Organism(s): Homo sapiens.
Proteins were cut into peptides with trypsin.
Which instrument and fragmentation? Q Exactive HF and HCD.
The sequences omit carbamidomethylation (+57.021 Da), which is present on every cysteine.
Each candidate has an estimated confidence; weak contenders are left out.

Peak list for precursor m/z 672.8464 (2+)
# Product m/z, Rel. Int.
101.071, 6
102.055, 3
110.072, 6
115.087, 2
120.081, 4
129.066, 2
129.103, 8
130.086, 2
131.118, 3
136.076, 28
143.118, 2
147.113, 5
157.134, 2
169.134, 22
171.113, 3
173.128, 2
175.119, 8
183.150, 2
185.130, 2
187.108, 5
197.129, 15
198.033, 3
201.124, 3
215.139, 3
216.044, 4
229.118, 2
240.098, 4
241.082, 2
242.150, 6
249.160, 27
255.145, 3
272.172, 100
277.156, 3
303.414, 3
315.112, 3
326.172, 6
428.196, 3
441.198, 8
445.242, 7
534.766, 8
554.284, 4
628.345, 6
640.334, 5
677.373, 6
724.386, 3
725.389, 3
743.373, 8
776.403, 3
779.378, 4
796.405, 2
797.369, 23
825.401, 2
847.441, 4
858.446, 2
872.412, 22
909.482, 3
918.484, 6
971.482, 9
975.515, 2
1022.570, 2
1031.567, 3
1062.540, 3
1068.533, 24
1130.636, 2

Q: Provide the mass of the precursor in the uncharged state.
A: Neutral mass = 2 × (m/z − 1.00728) = 1343.678 Da.

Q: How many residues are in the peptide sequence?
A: It contains 11 residues.

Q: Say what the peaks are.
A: 175.119 -> y1 +R; 272.172 -> y2 +P; 628.345 -> y5 +LQD; 743.373 -> y6 +D; 872.412 -> y7 +E; 971.482 -> y8 +V; 1068.533 -> y9 +P; 534.766 -> y9^2; 277.156 -> b2 +YI; 255.145 -> y2-17; 428.196 -> y7-17^2; 249.160 -> a2; 169.134 -> int PV-28; 197.129 -> int PV; 201.124 -> int VE-28; 229.118 -> int VE; 242.150 -> int LQ; 326.172 -> int PVE; 441.198 -> int PVED; 554.284 -> int PVEDL; 101.071 -> imm Q; 102.055 -> imm E; 136.076 -> imm Y

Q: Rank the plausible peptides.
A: YIPVEDLQDPR
Confidence in the match: 99%

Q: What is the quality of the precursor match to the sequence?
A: Calculated m/z 672.8433 implies an error of +4.5 ppm.

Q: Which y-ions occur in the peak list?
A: y1, y2, y5, y6, y7, y8 and y9.

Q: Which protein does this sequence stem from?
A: Histone-lysine N-methyltransferase SETD1A (SETD1A, O15047), residues 54 to 64.

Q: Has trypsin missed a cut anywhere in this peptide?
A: Count: 0.